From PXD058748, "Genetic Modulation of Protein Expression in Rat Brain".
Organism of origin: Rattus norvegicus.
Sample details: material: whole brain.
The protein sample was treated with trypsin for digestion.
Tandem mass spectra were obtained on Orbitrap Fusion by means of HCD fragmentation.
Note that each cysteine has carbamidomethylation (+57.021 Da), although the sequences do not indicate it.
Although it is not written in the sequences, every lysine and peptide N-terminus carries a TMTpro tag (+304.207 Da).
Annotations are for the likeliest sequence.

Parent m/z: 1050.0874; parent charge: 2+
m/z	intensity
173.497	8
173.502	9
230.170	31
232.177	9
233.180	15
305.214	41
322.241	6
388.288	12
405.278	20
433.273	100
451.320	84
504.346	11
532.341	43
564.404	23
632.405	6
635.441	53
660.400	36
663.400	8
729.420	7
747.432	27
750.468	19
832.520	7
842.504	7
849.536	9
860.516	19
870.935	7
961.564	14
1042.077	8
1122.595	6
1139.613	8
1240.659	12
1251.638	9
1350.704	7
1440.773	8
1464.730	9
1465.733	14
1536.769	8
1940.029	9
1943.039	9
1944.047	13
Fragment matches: 451.320 (y1), 564.404 (y2), 635.441 (y3), 750.468 (y4), 849.536 (y5), 433.273 (b1), 532.341 (b2), 660.400 (b3), 747.432 (b4), 860.516 (b5), 961.564 (b6), 1464.730 (b10), 729.420 (b4-H2O), 842.504 (b5-H2O), 405.278 (a1), 504.346 (a2), 632.405 (a3), 832.520 (a5), 305.214 (intact tag), 1465.733 (b10 iso1)
Best hit: QVQSLTCEVDALK [very strong, 99%]
Formula: C78[13C]14H157N19[15N]4O29S | Bond coverage: 11 of 12 | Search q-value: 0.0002 | Protein: Vimentin (Vim, P31000) | Protein positions: 322-334 | Organism: Rattus norvegicus | Order not shown by the fragments: C7-E8